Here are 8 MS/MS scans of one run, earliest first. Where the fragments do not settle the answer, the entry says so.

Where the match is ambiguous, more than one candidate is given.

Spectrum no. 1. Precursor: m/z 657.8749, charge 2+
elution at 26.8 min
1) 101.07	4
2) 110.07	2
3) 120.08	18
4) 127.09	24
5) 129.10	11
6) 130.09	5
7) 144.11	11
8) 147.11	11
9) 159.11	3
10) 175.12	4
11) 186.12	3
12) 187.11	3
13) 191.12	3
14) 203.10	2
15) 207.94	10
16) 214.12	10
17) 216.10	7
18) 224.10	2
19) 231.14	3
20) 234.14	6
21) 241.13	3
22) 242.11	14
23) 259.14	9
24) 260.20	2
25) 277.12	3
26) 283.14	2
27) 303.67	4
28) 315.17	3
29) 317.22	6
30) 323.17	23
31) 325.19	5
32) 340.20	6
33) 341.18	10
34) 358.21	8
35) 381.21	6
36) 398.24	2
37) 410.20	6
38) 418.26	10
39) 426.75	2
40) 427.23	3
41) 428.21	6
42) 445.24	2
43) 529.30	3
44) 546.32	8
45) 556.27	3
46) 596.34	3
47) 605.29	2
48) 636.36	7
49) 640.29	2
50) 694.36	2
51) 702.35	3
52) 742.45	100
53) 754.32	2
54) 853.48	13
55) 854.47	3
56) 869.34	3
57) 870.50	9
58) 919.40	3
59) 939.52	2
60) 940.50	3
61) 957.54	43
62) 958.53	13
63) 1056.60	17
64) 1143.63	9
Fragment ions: y1 +K 147.11, y2 +I 260.20, y3 +G 317.22, y4 +T 418.26, y5 +Q 546.32, y7 +PV 742.45, y8 +Q 870.50, y9 +S 957.54, y10 +V 1056.60, y11 +S 1143.63, b2 +K(carb)S 259.14, b3 +V 358.21, b4 +S 445.24, y1-H2O 129.10, y1-NH3 130.09, y5-NH3 529.30, y8-NH3 853.48, y8-H2O^2+ 426.75, y9-H2O 939.52, y9-NH3 940.50, b2-H2O 241.13, b2-NH3 242.11, b3-H2O 340.20, b3-NH3 341.18, b4-H2O 427.23, b4-NH3 428.21, b5-NH3 556.27, a1 144.11, a2 231.14, SV-CO internal 159.11, SV internal 187.11, SQ internal 216.10, VSQ internal 315.17, QPV internal 325.19, PVQTGI internal 596.34, immonium Q 101.07
Sequences that fit:
1) K(carb)SVSQPVQTGIK - leaning

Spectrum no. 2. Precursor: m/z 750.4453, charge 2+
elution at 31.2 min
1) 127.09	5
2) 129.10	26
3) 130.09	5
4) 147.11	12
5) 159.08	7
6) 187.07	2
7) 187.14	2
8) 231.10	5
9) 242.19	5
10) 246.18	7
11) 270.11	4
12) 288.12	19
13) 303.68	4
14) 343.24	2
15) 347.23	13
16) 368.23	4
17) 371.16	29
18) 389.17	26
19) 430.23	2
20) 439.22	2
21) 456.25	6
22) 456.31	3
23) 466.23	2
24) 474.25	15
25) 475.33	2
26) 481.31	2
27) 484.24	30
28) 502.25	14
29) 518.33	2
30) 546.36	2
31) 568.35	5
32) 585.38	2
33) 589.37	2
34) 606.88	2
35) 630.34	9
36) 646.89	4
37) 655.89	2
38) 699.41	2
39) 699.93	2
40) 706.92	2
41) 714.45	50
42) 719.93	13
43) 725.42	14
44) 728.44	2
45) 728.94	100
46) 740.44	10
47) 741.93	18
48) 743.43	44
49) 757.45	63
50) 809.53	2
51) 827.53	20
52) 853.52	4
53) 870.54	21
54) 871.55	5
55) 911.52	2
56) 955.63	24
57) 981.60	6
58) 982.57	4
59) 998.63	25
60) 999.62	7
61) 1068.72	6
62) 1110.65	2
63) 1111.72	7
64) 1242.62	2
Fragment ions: y1 +K 147.11, y2 +V 246.18, y3 +T 347.23, y4 +K(carb) 518.33, y5 +A 589.37, y7 +PA 757.45, y8 +I 870.54, y9 +K 998.63, y10 +I 1111.72, y11^2+ +T 606.88, b2 +TG 159.08, b3 +E 288.12, b4 +T 389.17, b5 +I 502.25, b6 +K 630.34, b7 +I 743.43, b9 +PA 911.52, y1-H2O 129.10, y1-NH3 130.09, y8-NH3 853.52, y9-NH3 981.60, b3-H2O 270.11, b4-H2O 371.16, b5-H2O 484.24, b7-H2O 725.42, a5 474.25, precursor-NH3^2+ 741.93, GE internal 187.07, ET internal 231.10, IK internal 242.19, TIK internal 343.24
Sequences that fit:
1) TGETIKIPAAK(carb)TVK - fairly confident
Monoisotopic mass: 1498.8719 Da; Precursor mass error: +2.8 ppm; Cleavages seen: 11 of 13; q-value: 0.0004

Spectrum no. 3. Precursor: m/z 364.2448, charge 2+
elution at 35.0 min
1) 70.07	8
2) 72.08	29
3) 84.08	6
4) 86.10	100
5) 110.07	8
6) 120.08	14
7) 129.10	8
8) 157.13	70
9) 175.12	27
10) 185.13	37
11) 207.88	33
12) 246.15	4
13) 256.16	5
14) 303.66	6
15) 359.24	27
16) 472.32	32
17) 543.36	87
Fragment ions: y1 +R 175.12, y2 +A 246.15, y3 +L 359.24, y4 +L 472.32, y5 +A 543.36, b2 +AL 185.13, b3 +A 256.16, a2 157.13, immonium L/I 86.10
Sequences that fit:
1) ALALLAR - fairly confident
Monoisotopic mass: 726.4752 Da; Precursor mass error: -0.2 ppm; Cleavages seen: 5 of 6

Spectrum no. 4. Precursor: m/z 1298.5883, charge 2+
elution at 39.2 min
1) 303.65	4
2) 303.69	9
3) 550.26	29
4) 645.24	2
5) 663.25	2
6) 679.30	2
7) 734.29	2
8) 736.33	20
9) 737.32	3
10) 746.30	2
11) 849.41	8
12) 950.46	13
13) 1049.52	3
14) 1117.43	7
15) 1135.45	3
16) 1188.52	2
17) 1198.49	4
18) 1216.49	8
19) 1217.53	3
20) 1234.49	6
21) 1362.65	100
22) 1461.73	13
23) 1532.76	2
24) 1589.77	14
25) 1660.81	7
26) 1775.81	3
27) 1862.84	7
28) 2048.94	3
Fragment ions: y4 550.26, y5 +E 679.30, y6 +G 736.33, y7 +L 849.41, y8 +T 950.46, y9 +V 1049.52, y12 +PSE 1362.65, y13 +V 1461.73, y14 +A 1532.76, y19 2048.94, b8 734.29, b12 1135.45, b12-H2O 1117.43
Sequences that fit:
1) SSSQGTADASD(cam)AVPSEVTLGEPYDR - doubtful

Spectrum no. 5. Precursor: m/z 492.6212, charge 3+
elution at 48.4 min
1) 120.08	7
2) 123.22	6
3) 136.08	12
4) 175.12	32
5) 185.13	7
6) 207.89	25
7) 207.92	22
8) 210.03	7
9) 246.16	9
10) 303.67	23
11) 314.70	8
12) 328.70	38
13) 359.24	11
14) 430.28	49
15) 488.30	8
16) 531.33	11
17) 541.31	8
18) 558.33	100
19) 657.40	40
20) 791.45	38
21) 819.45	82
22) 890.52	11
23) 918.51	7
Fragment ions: y1 +R 175.12, y2 +A 246.16, y3 +L 359.24, y4 +A 430.28, y5 +Q 558.33, y6 +V 657.40, b4 488.30, b6^2+ +AP 328.70, b7 +Y 819.45, b8 +V 918.51, y5-NH3 541.31, AL internal 185.13, immonium F 120.08, immonium Y 136.08
Sequences that fit:
1) LR(me)GFAPYVQALAR - fairly confident
Monoisotopic mass: 1474.8409 Da; Precursor mass error: +0.6 ppm; Cleavages seen: 8 of 12; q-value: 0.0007

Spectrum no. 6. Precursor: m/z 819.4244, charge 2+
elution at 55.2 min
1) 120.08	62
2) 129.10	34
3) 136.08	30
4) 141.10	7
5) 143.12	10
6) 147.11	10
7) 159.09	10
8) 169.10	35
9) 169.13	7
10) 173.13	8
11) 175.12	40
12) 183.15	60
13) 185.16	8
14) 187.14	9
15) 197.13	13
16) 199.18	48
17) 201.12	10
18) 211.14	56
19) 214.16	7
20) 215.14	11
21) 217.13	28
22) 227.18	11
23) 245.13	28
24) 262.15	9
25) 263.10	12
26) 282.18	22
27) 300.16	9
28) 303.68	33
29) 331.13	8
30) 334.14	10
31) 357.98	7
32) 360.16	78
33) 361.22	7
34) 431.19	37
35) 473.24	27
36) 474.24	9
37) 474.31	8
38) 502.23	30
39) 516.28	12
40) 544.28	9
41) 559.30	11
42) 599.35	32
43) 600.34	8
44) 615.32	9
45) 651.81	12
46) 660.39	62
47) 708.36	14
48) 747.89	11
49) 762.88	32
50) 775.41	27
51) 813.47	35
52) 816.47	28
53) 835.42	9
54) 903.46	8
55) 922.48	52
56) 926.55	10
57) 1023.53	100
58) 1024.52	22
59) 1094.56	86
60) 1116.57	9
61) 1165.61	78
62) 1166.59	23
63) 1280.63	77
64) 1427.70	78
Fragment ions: -
Sequences that fit: none found

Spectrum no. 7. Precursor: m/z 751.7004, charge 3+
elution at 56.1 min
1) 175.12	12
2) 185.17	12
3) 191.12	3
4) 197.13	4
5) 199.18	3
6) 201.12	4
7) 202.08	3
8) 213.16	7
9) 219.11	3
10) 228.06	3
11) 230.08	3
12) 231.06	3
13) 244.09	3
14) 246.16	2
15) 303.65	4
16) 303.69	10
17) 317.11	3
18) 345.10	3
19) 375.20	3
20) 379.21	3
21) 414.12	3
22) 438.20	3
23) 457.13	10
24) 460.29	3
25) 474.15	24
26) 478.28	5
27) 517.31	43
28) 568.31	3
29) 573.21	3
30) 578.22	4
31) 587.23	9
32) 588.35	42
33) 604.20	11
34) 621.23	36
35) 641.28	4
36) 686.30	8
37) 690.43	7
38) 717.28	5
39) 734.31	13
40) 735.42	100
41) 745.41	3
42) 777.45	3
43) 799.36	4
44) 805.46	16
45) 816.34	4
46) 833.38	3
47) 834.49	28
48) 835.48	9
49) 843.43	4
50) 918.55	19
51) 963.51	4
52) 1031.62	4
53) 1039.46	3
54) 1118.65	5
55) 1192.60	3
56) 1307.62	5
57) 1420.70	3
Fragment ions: y1 +R 175.12, y2 +A 246.16, y4 +TL 460.29, y5 +G 517.31, y6 +A 588.35, y7 +F 735.42, y8 +V 834.49, y11 +DNE 1192.60, y12 +D 1307.62, y13 +I 1420.70, b4 474.15, b5 +F 621.23, b6 +L 734.31, b7 +V 833.38, b2-H2O 228.06, b4-NH3 457.13, b5-NH3 604.20, b6-NH3 717.28, b7-NH3 816.34, LV-CO internal 185.17, FA-CO internal 191.12, DN-CO internal 202.08, LV internal 213.16, FA internal 219.11, DN internal 230.08, DD internal 231.06, NE internal 244.09, DDN internal 345.10, NFL internal 375.20
Sequences that fit:
1) (carb)-SDNNFLVIDDNEVFAGTLAR - leaning

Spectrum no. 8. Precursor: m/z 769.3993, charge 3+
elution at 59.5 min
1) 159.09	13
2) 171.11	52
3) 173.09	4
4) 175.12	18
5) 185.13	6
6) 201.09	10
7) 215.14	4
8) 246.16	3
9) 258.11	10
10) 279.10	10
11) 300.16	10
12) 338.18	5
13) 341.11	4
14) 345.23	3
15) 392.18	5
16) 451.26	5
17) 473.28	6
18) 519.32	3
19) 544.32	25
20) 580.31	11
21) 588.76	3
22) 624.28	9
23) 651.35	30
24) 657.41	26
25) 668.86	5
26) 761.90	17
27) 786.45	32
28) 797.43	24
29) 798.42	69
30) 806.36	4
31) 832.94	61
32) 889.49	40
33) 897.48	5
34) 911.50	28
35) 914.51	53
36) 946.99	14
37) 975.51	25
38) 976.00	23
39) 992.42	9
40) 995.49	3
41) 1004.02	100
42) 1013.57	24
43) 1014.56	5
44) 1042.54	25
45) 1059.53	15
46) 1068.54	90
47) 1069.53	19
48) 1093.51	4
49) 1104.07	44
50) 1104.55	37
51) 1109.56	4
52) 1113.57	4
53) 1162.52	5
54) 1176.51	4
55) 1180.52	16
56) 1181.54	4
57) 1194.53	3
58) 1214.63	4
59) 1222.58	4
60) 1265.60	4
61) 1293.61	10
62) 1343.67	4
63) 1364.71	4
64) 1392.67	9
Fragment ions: -
Sequences that fit: no confident match

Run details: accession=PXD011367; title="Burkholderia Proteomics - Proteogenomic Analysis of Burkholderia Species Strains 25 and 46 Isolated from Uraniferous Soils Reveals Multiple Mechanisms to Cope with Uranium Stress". The sample was obtained from Burkholderia sp. H5.7(2011). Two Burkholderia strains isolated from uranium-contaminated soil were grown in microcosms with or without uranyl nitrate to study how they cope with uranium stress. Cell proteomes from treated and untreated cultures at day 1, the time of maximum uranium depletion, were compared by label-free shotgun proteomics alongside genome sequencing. The sample: strain: SRS-46; genome: SAMN08567954; material: cells; treatment: uranyl nitrate; dose: 1000 µM uranium; time: 1 day; medium: 4 M medium with 0.04% yeast extract. Enzymatic digestion was performed using trypsin. Mass spectrometer: Q Exactive.